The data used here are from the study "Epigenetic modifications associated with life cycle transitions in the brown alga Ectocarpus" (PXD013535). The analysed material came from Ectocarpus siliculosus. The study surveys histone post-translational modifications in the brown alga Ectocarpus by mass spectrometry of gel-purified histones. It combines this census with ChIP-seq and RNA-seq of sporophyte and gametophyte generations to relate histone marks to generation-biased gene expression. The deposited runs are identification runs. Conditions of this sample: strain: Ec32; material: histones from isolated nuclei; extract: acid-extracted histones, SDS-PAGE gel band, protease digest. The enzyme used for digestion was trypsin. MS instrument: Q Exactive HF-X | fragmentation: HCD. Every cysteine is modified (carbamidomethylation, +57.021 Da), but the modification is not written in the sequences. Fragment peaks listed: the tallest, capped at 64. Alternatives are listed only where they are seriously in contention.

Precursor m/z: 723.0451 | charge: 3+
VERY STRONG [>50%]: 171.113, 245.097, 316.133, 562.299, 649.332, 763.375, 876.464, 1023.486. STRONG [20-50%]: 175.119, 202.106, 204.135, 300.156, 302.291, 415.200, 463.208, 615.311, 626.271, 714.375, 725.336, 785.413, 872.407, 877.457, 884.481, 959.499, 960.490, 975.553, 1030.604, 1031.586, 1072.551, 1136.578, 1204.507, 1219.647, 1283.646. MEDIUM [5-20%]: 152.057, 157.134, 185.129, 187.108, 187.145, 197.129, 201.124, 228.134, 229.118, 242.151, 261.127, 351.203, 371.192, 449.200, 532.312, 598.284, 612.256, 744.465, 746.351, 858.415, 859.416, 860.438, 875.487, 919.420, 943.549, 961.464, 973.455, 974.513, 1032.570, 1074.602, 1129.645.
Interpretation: AVVGSSLGNVFLM(ox)LNSPNFGK, probability 99%
Modified residues: oxidation on M13
Monoisotopic mass: 2166.1143 Da
Precursor mass error: -0.4 ppm
Matched intensity: 42%
Backbone bonds with an ion: 12 of 20
Source protein: Uncharacterized protein (Esi_0011_0194, D8LCS1)
Organism: Ectocarpus siliculosus
Neutral mass: 2166.113 Da
Stretches of unproven order: A1-V2, V3-S5, S6-N9, P17-N18, G20-K21
Assignments: b2 = 171.113 | y2-NH3 = 187.108 | y2 = 204.135 | y3 = 351.203 | y5 = 562.299 | y6 = 649.332 | y7-NH3 = 746.351 | y7 = 763.375 | b9 = 785.413 | y8 = 876.464 | y16++ = 877.457 | b10 = 884.481 | y9-CH4SO = 959.499 | y9 = 1023.486 | y10 = 1136.578 | y11-CH4SO = 1219.647 | y11 = 1283.646